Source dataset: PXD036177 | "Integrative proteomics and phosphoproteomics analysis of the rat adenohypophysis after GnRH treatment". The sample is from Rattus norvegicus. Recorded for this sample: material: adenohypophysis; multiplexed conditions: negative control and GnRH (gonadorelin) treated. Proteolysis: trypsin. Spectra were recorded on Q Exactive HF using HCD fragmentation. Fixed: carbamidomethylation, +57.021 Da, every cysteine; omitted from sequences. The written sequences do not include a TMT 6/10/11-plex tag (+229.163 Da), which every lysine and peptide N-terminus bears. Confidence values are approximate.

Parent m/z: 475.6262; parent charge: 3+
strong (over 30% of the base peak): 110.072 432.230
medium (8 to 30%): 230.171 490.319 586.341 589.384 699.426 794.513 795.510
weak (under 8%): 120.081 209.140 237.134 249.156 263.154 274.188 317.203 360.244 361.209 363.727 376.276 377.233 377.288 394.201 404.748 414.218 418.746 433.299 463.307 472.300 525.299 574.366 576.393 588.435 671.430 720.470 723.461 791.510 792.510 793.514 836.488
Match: IENIHVGGK, probability 99%
Calculated mass: 1423.8553 Da; Matched intensity: 42%; Bond coverage: 7 of 8; Organism: Rattus norvegicus; Order taken from the database: I1-E2
Marked peaks:
376.28,y1
433.30,y2
490.32,y3
589.38,y4
363.73,y5++
472.30,b2
586.34,b3
699.43,b4
836.49,b5
418.75,b5++
525.30,b8++
671.43,a4
110.07,imm(H)
230.17,cleaved tag